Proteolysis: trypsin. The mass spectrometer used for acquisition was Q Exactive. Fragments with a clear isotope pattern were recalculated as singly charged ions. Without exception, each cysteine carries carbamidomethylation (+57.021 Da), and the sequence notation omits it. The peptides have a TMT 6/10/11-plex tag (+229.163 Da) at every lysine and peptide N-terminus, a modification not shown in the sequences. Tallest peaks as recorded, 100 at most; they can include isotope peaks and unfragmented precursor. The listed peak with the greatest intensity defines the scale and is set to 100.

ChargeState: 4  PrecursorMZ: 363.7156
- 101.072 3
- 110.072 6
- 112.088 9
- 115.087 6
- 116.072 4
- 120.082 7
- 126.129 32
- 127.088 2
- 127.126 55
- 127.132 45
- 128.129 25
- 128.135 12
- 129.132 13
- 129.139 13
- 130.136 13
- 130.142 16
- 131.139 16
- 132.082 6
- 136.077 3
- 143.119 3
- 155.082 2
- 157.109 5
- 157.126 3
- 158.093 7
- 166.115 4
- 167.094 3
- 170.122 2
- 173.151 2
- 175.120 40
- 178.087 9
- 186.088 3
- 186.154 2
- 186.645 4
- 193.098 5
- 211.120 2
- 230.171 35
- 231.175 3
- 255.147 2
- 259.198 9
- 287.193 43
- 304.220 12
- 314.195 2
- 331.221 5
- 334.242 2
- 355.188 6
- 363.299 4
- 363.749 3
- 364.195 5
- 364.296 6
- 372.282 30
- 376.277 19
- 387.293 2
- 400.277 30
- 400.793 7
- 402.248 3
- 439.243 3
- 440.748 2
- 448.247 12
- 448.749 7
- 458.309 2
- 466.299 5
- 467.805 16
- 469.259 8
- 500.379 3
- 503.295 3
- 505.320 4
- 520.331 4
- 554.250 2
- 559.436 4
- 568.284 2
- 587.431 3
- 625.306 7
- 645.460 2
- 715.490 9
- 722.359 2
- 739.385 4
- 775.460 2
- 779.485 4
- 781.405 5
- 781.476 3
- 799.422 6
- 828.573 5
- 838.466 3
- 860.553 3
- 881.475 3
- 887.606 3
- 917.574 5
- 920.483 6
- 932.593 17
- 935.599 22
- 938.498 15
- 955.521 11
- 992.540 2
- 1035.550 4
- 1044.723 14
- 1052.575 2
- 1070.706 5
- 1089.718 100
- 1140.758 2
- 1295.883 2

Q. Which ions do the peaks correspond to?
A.
112.09,imm. R-NH3
126.13,tag reporter
127.13,tag reporter
127.13,tag reporter
128.13,tag reporter
128.14,tag reporter
129.13,tag reporter
129.14,tag reporter
130.14,tag reporter
130.14,tag reporter
131.14,tag reporter
157.11,y(1)-H2O+
158.09,y(1)-NH3+
166.12,y(2)++
175.12,y(1)+
186.09,int GGA
230.17,tag ion
231.18,tag ion 13C
259.20,a(1)+
287.19,b(1)+
314.20,y(2)-NH3+
331.22,y(2)+
372.28,a(2)+
400.28,b(2)+
440.75,y(8)-H2O++
469.26,y(9)-H2O++
881.48,y(8)-NH3+
938.50,y(9)-NH3+
955.52,y(9)+
1035.55,y(10)-NH3+
1052.58,y(10)+

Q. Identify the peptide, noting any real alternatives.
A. GIPGGAARPDRR
Estimated probability: 0.99
Not ruled out: -

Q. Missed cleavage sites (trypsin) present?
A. Cleavage was missed after R11, for a total of 1.